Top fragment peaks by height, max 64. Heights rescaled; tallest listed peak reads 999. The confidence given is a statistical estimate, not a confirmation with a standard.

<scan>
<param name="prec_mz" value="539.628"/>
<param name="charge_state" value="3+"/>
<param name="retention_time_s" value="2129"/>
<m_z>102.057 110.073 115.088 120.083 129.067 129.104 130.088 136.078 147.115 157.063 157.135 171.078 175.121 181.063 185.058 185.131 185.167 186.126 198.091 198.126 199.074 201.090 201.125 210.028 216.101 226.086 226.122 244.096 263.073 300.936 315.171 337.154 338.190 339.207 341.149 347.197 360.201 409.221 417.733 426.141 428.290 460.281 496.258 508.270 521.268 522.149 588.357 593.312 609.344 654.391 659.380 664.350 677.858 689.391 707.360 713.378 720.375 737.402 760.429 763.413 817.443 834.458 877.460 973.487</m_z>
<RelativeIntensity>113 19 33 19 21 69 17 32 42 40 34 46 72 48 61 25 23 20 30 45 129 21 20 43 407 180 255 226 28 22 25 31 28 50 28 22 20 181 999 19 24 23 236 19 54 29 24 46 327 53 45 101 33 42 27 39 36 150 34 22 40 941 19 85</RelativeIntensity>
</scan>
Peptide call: VKNLSDAEATQLAEK - strong
Modifications: none
Chemical formula: C68H117N19O26
Calculated monoisotopic mass: 1615.8417 Da
Explained intensity: 6%
Species: Leuconostoc gasicomitatum
Residues the ladder does not order: V1-E8, T10-Q11, A13-E14
Identified fragments:
147.115  y(1)
347.197  y(3)
460.281  y(4)
689.391  y(6)
760.429  y(7)
129.104  y(1)-H2O
130.088  y(1)-NH3
102.057  imm(E)
Looks chimeric with: NEPQLSAYR (2+, m/z 539.28): y(1) 175.121, b(2) 244.096, b(3) 341.149, y(3) 409.221, y(4) 496.258, y(5) 609.344, y(6) 737.402, y(7) 834.458

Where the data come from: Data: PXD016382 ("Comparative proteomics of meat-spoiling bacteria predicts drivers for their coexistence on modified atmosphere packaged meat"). Recorded for this sample: material: bacterial cells; medium: meat simulation medium; time: exponential growth phase. Enzyme used for proteolysis: trypsin. Spectra were acquired by HCD fragmentation; the instrument was Q Exactive HF-X.